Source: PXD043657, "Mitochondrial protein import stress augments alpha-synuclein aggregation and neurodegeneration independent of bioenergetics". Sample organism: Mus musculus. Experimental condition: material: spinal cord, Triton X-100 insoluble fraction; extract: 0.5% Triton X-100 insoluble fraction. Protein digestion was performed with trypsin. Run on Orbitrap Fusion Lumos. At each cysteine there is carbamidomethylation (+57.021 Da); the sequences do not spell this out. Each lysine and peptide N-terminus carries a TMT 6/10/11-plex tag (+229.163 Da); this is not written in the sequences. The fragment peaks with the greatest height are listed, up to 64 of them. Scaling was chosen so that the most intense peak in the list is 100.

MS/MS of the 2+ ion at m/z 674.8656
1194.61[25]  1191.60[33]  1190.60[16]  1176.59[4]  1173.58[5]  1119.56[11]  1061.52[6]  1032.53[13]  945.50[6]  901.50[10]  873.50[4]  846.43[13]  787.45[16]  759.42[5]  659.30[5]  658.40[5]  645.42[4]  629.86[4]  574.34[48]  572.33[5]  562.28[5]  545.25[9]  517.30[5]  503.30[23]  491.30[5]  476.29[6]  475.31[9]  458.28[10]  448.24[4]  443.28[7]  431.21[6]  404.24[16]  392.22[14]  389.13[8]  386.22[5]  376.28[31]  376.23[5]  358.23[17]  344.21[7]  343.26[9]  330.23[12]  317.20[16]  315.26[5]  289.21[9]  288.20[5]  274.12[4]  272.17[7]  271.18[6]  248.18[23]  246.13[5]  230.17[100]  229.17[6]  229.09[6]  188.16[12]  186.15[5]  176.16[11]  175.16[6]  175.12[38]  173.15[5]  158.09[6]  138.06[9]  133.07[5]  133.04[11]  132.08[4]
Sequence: SSVAVNNCIR
Conf.: 0.99
Calculated mass: 1347.7132 Da
Explained intensity: 53%
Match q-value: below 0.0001
Residues whose order the peaks leave open: V5-N6
Fragment ions: 133.04 is immonium C(cam), 158.09 is y1-NH3+, 175.12 is y1+, 230.17 is whole tag, 271.18 is y2-NH3+, 288.20 is y2+, 289.21 is a1+, 317.20 is b1+, 386.22 is b2-H2O+, 389.13 is internal-NNC, 404.24 is b2+, 431.21 is y3-NH3+, 448.24 is y3+, 475.31 is a3+, 503.30 is b3+, 545.25 is y4-NH3+, 562.28 is y4+, 574.34 is b4+, 659.30 is y5-NH3+, 787.45 is b6+, 846.43 is y7+, 873.50 is a7+, 901.50 is b7+, 945.50 is y8+, 1032.53 is y9+, 1061.52 is b8+